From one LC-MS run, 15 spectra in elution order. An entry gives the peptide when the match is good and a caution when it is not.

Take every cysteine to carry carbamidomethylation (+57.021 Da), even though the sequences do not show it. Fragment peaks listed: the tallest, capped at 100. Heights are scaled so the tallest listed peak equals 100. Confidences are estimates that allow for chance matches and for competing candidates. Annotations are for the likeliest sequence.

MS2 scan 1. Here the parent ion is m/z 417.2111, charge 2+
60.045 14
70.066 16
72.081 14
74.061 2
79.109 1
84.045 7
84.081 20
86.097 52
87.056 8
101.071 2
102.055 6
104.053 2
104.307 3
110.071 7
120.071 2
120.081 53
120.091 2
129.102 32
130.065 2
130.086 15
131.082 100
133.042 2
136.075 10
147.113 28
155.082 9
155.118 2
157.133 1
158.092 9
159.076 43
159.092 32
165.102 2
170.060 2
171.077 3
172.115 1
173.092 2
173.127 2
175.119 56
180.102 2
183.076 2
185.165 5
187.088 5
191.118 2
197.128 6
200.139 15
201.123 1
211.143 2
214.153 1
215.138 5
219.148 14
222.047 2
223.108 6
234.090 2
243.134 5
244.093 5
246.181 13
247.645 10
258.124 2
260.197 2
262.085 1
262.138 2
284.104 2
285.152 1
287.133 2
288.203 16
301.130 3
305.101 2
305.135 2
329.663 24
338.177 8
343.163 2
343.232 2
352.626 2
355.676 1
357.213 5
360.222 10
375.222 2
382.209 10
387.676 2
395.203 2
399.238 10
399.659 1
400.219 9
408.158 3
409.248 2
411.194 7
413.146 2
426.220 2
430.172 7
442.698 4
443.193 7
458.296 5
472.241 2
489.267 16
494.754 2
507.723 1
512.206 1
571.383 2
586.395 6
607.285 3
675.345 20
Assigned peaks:
y1+ +K 147.113
y2+ +V 246.181
y3+ +E 375.222
y4+ +N 489.267
y5+ +W 675.345
y5++ 338.177
b2+ +SA 159.076
y1-H2O+ 129.102
y1-NH3+ 130.086
y3-H2O+ 357.213
y4-NH3+ 472.241
y5-NH3++ 329.663
a1+ 60.045
a2+ 131.082
internal-NEV 343.163
internal-WNE 430.172
immonium V 72.081
immonium E-H2O 84.045
immonium K-NH3 84.081
immonium N 87.056
immonium E 102.055
immonium W 159.092
Putative peptide: SAWNEVK, probability 80%

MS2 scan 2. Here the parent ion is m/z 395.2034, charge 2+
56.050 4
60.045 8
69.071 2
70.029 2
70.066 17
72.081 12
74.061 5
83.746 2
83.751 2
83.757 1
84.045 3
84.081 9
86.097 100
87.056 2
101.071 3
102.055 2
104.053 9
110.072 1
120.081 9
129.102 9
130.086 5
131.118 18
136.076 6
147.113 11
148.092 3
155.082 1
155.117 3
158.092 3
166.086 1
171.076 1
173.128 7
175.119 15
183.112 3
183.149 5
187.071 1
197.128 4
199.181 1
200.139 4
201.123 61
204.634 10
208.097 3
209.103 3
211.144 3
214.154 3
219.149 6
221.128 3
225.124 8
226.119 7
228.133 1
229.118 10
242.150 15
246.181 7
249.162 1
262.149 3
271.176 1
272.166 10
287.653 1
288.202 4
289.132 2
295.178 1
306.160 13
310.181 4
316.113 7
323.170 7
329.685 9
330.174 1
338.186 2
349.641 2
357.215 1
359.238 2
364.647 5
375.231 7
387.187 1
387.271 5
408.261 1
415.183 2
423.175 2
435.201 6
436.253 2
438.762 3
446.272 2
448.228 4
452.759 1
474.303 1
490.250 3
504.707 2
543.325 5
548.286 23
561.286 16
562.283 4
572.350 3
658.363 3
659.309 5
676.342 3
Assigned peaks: none
Putative peptide: no confident match

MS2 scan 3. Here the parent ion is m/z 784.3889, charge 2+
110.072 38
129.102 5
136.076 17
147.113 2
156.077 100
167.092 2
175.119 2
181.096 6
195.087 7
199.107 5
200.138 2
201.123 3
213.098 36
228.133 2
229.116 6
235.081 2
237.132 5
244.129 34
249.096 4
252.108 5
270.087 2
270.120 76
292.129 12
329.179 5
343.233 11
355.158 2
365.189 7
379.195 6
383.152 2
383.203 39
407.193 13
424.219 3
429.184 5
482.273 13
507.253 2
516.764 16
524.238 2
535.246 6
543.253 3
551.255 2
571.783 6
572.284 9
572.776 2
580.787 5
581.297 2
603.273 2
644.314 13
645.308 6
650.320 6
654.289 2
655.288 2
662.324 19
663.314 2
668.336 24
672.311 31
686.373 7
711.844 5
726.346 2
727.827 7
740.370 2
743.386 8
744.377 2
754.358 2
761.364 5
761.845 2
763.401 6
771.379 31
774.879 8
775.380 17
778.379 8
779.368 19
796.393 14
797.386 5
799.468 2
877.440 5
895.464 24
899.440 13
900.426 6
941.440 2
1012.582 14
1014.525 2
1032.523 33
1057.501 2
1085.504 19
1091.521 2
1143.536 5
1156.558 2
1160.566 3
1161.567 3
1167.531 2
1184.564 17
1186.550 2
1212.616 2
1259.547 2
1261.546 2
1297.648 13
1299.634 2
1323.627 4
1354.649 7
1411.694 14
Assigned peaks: none
Putative peptide: unassigned

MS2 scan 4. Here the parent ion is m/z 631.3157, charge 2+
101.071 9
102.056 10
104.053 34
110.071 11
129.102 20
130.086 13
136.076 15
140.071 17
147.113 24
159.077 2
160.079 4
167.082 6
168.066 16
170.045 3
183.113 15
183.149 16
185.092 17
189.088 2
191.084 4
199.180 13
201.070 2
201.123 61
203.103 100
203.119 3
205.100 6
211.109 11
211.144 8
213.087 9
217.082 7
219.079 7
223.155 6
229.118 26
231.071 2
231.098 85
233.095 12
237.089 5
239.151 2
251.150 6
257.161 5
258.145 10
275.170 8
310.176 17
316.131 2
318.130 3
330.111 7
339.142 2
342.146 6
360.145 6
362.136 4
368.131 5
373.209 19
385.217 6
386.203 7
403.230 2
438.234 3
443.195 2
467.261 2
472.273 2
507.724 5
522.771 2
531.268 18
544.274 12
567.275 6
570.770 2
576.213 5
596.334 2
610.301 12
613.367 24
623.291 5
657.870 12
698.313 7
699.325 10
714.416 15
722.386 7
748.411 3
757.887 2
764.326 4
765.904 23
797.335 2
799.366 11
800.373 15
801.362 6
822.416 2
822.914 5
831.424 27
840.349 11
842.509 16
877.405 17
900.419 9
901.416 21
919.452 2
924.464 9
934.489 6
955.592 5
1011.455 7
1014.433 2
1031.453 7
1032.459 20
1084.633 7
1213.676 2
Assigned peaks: none
Putative peptide: no confident match
Part of the spectrum fits: TEMSETEEIKTPLQQK (3+, m/z 631.32): y1+ 147.113, b2+ 231.098, y2+ 275.170, b3+ 362.136, y3+ 403.230, y5+ 613.367, y6+ 714.416, y7+ 842.509, y8+ 955.592, y9+ 1084.633, y10+ 1213.676

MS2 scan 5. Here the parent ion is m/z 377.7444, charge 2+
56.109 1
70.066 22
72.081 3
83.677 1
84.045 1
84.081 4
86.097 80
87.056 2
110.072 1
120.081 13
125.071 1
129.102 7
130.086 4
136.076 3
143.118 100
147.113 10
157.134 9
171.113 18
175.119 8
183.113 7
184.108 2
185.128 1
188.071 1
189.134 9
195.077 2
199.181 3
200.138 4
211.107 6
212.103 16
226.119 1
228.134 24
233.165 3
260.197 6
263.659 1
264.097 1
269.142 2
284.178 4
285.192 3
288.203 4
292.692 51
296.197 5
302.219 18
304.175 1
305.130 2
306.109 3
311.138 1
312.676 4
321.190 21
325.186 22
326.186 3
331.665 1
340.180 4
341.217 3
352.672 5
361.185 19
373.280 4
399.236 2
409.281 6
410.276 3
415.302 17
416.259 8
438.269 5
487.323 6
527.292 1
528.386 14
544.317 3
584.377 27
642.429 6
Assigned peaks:
y1+ +K 147.113
y2+ +L 260.197
y3+ +I 373.280
y4+ +N 487.323
y5+ +P 584.377
y5++ 292.692
b2+ +GL 171.113
y1-H2O+ 129.102
y1-NH3+ 130.086
y5-NH3++ 284.178
a2+ 143.118
internal-PN-CO 184.108
internal-NI-CO 200.138
internal-PN 212.103
internal-NI 228.134
internal-LPN 325.186
internal-NIL 341.217
internal-LPNI 438.269
immonium P 70.066
immonium K-NH3 84.081
immonium L/I 86.097
immonium N 87.056
Putative peptide: GLPNILK, probability 80%

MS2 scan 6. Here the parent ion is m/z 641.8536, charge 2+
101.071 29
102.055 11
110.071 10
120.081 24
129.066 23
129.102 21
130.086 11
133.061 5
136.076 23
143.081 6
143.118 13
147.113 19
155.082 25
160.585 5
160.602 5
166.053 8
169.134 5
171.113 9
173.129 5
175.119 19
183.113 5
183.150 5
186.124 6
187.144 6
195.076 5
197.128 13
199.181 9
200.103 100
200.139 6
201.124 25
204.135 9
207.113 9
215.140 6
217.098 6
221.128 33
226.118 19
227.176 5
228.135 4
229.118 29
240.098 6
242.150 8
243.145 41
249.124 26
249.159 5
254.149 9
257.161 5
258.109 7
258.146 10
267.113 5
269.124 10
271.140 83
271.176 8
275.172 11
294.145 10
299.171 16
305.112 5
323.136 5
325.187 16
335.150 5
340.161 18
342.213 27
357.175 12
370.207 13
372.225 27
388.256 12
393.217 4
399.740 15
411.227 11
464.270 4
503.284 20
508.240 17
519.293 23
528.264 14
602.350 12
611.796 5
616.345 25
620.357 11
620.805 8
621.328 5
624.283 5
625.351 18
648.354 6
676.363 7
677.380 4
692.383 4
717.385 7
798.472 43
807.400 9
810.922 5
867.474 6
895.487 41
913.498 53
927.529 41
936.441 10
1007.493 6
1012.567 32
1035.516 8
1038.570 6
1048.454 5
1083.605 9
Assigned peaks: none
Putative peptide: no peptide assigned

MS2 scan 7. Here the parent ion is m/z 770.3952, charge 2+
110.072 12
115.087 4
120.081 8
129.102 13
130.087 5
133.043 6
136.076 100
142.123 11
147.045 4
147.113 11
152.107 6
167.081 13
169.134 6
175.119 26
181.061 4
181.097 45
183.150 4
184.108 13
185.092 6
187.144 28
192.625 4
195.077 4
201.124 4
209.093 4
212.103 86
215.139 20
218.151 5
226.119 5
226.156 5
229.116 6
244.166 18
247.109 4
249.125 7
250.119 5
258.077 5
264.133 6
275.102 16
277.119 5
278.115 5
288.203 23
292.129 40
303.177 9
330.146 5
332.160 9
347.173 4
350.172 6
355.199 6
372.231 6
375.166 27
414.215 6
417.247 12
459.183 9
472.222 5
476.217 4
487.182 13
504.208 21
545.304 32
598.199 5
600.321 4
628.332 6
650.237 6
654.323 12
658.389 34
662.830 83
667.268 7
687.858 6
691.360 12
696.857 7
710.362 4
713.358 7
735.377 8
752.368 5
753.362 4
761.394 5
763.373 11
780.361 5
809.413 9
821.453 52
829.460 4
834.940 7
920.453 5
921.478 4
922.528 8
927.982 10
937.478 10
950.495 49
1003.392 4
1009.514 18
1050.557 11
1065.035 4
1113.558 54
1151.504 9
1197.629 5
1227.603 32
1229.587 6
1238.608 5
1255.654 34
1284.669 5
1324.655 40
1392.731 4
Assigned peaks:
y1+ +K 147.113
y2+ +A 218.151
y7+ 809.413
y8+ +Q 937.478
y9+ +L 1050.557
y10+ +F 1197.629
y11+ +S 1284.669
y12++ +P 691.360
y1-H2O+ 129.102
y1-NH3+ 130.087
y2-NH3+ 201.124
y8-NH3+ 920.453
b5-H2O+ 472.222
b7-H2O+ 713.358
p-H2O++ 761.394
immonium F 120.081
immonium Y 136.076
Putative peptide: TGPSFLQNYSNLAK, probability 90%
Probable second peptide in the scan: LTPNYEYIQELR (2+, m/z 769.90): y1+ 175.119, b2+ 215.139, y2+ 288.203, y3+ 417.247, y4+ 545.304, y5+ 658.389, y6+ 821.453, y7+ 950.495, y8+ 1113.558, y9+ 1227.603, y10+ 1324.655

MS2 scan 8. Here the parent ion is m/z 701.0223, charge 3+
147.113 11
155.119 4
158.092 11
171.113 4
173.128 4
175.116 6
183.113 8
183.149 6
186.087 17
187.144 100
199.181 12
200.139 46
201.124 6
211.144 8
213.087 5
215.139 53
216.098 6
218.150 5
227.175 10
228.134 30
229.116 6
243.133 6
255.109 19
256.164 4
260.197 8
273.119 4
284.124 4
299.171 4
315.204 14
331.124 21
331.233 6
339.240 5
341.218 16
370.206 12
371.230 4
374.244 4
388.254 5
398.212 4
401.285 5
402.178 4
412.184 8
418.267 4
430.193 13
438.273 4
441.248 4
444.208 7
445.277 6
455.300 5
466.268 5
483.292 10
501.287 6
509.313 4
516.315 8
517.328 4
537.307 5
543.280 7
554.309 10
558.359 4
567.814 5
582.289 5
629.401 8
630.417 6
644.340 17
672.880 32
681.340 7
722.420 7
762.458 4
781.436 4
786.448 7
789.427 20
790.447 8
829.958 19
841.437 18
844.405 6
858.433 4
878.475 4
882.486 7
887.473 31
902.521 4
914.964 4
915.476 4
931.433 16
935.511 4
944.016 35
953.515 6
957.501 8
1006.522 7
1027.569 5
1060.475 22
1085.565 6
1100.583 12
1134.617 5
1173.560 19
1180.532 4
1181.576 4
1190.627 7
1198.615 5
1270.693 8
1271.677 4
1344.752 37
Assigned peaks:
y1+ +K 147.113
y3+ +NH 398.212
y5+ +GV 554.309
y7+ +VQ 781.436
y8+ +T 882.486
y9+ +A 953.515
y10+ +F 1100.583
y12+ +GI 1270.693
y16++ 841.437
y17++ +F 914.964
b2+ +NA 186.087
b3+ +S 273.119
y9-H2O+ 935.511
b3-H2O+ 255.109
b4-H2O+ 402.178
a2+ 158.092
Putative peptide: NASFPDAQGIFATVQGVNHK, probability 90%
Probable second peptide in the scan: TLIDSGAVPLKEDQFVQIK (3+, m/z 701.06): b2+ 215.139, y2+ 260.197, y3+ 388.254, y8+ 1006.522, y9+ 1134.617, y11+ 1344.752

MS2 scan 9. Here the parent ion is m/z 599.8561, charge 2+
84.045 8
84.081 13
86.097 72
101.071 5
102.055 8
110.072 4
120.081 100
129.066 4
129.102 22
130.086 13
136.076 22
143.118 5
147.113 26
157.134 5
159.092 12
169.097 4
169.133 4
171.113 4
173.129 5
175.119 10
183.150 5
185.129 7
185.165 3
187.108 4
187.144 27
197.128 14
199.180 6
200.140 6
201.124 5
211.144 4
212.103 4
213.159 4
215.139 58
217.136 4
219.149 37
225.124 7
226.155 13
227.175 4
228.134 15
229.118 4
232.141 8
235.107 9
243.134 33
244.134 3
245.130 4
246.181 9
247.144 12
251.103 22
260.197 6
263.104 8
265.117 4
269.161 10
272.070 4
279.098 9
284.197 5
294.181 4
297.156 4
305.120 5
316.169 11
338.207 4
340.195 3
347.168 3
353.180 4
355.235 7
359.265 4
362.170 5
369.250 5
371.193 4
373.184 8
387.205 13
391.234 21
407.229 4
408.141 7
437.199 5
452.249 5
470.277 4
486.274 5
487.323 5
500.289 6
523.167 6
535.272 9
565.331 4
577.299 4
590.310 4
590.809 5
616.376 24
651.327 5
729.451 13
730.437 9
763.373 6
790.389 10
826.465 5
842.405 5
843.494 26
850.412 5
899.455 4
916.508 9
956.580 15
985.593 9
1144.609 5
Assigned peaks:
y1+ +K 147.113
y2+ +V 246.181
y3+ +L 359.265
y4+ +Q 487.323
y6+ +LE 729.451
y7+ +N 843.494
y8+ +L 956.580
b2+ +EL 243.134
y1-H2O+ 129.102
y1-NH3+ 130.086
y7-NH3+ 826.465
y8-NH3++ 470.277
b2-H2O+ 225.124
b3-H2O+ 338.207
b4-H2O+ 452.249
b5-H2O+ 565.331
a1+ 102.055
a2+ 215.139
internal-LEQ-H2O 353.180
internal-LEQ 371.193
immonium E-H2O 84.045
immonium K-NH3 84.081
immonium L/I 86.097
immonium Q 101.071
Putative peptide: ELLNLEQLVK, probability 99%

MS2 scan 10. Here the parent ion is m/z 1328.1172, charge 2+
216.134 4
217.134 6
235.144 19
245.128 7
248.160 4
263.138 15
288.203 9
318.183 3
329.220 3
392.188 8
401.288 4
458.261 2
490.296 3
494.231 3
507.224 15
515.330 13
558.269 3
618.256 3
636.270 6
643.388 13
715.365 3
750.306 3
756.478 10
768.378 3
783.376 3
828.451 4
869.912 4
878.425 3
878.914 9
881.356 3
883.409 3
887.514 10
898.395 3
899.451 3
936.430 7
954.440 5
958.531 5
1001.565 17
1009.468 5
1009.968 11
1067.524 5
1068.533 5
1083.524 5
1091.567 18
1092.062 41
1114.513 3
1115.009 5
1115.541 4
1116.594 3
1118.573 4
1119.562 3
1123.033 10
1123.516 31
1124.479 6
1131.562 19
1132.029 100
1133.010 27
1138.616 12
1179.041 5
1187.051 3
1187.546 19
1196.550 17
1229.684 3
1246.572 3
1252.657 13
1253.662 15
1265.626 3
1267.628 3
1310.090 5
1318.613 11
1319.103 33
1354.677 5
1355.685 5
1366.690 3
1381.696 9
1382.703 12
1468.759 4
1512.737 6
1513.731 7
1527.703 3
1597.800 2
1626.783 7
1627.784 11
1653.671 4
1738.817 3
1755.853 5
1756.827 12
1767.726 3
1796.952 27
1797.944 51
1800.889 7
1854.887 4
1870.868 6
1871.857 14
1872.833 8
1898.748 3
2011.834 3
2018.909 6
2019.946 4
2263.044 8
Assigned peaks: none
Putative peptide: no reliable match

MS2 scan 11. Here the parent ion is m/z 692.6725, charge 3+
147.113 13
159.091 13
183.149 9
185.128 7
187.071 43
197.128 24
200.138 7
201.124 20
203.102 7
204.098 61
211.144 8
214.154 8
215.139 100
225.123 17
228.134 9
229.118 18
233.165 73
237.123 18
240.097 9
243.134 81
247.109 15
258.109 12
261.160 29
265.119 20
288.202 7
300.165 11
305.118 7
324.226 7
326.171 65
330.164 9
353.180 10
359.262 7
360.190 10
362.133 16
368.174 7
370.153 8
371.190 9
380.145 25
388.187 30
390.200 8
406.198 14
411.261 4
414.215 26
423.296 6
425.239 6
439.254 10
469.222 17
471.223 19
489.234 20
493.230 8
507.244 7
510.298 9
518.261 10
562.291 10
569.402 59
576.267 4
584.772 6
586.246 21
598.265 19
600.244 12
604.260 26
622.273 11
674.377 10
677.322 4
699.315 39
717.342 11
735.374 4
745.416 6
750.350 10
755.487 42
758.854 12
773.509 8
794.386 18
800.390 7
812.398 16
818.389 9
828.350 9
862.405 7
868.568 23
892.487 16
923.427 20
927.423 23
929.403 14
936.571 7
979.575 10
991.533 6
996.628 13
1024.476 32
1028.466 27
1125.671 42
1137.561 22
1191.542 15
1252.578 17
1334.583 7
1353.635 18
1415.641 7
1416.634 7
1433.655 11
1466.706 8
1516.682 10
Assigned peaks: none
Putative peptide: none found
Part of the spectrum fits: FIEQLWPLLVK (2+, m/z 693.41): y1+ 147.113, b2+ 261.160, b3+ 390.200, b4+ 518.261, y5+ 569.402, y6+ 755.487, y7+ 868.568, y8+ 996.628, y9+ 1125.671

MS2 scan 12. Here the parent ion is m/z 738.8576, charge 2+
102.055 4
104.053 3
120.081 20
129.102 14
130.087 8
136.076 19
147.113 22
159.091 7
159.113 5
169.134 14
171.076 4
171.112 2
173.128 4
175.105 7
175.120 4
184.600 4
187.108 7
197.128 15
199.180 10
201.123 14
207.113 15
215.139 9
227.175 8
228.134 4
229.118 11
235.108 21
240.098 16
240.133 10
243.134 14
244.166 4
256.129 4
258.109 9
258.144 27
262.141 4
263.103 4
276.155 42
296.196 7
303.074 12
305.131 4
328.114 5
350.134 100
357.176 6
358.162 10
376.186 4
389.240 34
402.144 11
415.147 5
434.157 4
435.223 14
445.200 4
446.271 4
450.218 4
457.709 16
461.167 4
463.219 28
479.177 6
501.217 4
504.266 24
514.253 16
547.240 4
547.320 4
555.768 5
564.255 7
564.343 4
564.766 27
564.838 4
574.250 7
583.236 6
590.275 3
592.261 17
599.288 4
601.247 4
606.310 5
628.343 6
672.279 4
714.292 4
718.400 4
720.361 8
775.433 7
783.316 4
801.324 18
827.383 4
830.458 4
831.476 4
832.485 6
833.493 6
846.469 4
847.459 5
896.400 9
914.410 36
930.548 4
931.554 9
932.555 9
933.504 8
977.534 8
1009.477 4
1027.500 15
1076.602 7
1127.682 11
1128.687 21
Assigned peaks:
y2+ +VG 175.105
y3+ +S 262.141
y5+ +TS 450.218
b4+ 415.147
b6+ +SV 601.247
b7+ +A 672.279
b8+ +E 801.324
b9+ +L 914.410
b10+ +I 1027.500
b6-H2O+ 583.236
b8-H2O+ 783.316
b9-H2O+ 896.400
b10-H2O+ 1009.477
immonium E 102.055
Putative peptide: SPDDSVAELITSSVG, probability 90%

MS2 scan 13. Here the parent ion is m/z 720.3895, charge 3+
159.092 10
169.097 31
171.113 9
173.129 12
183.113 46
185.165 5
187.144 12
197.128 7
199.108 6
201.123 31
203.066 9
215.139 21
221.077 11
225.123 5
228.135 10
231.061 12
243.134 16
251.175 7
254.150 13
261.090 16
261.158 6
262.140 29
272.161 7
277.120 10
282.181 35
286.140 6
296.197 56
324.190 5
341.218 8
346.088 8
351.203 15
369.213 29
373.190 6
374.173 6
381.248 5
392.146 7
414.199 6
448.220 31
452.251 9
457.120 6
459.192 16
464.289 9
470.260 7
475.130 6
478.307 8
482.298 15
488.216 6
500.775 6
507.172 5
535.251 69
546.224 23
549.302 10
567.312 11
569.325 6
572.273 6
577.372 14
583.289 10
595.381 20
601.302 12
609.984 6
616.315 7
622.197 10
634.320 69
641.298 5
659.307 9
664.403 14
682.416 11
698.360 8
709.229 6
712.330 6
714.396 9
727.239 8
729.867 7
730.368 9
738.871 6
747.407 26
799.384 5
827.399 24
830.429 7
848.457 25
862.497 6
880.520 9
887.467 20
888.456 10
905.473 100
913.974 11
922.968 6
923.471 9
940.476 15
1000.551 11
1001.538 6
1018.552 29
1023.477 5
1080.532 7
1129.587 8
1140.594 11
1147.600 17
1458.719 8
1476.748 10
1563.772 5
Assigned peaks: none
Putative peptide: unassigned

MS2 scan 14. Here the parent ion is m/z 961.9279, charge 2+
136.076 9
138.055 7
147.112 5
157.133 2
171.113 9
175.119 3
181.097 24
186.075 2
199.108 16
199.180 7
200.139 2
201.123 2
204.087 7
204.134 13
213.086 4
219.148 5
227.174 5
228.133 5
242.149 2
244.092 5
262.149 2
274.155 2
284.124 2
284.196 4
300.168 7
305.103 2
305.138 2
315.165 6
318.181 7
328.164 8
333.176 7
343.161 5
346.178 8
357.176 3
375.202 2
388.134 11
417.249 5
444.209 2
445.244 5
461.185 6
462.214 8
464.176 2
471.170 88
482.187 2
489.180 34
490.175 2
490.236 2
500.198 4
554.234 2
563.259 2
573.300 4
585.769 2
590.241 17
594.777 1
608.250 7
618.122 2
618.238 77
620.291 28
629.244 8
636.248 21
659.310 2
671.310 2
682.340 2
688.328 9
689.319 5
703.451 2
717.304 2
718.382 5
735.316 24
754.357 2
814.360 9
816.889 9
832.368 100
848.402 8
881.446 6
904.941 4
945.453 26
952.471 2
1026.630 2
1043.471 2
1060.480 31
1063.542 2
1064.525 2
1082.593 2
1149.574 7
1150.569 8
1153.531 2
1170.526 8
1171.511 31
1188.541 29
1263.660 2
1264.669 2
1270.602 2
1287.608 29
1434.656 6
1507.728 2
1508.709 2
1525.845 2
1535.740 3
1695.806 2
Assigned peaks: none
Putative peptide: no reliable match

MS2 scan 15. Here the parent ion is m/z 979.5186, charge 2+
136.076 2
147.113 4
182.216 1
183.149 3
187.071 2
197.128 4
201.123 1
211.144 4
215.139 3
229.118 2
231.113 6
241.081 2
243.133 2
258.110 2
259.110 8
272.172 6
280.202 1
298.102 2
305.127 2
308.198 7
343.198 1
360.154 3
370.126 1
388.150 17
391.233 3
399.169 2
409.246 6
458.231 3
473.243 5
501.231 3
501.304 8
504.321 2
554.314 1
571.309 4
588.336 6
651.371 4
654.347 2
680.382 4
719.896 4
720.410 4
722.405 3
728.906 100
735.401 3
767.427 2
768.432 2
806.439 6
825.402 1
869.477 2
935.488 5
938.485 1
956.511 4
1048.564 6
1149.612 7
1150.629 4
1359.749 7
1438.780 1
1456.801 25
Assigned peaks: none
Putative peptide: unidentified

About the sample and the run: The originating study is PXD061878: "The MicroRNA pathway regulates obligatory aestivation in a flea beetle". The sample material stems from Psylliodes chrysocephalus. Sample conditions: material: whole body, adult females (pool of 4). Peptides were generated by digestion with trypsin. Instrument: Q Exactive (fragmentation by HCD).